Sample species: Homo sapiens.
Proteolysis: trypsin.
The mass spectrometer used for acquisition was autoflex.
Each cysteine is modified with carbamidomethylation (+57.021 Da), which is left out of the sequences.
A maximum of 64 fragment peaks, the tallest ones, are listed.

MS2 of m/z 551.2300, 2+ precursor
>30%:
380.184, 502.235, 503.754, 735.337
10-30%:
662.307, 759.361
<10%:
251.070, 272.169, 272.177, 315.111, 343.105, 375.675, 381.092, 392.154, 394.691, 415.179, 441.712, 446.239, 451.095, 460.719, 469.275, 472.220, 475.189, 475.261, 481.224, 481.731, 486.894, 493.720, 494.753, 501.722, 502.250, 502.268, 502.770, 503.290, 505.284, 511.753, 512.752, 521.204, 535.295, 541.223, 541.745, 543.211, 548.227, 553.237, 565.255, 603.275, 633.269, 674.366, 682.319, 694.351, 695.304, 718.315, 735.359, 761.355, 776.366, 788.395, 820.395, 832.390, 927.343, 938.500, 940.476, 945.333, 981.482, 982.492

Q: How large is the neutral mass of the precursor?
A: Taking the proton mass 1.00728 off the m/z and then multiplying by 2 gives 1100.445 Da.

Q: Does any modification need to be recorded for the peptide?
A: Yes, it bears phosphorylation on Y1.

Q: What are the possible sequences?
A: Y[+79.9663]VPPSSTDR [95%]

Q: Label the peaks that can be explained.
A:
ion	m/z
a2	315.111
b2	343.105
y7++	380.184
y5-NH3	548.227
y5	565.255
y6	662.307
y7	759.361
b8	927.343

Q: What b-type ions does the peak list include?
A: b2 and b8.

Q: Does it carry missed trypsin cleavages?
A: Zero.